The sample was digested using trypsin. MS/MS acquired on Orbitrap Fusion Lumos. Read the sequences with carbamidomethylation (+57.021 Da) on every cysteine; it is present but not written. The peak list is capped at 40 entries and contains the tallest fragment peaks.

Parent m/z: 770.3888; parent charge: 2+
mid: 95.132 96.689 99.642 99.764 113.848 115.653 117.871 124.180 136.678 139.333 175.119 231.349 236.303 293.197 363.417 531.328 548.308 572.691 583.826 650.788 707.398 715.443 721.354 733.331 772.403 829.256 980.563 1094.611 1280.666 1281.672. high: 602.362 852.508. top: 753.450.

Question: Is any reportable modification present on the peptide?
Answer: None.

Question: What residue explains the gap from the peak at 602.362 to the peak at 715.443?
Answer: The step is 113.081; leucine or isoleucine (L/I) has residue mass 113.084 and matches it.

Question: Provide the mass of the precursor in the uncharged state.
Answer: Computed: 1538.763 Da. Method: (m/z − 1.00728) × 2.

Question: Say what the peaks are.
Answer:
175.119	y1
531.328	y5
602.362	y6
715.443	y7
852.508	y8
980.563	y10
1094.611	y11
1280.666	y13
1281.672	y13 isotope

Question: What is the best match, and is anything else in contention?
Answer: VCDANGAHIASIVGR
Confidence: 99%

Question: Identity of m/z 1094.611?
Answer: Ion y11 is the peak at m/z 1094.611: the last 11 residues (NGAHIASIVGR), charge 1+.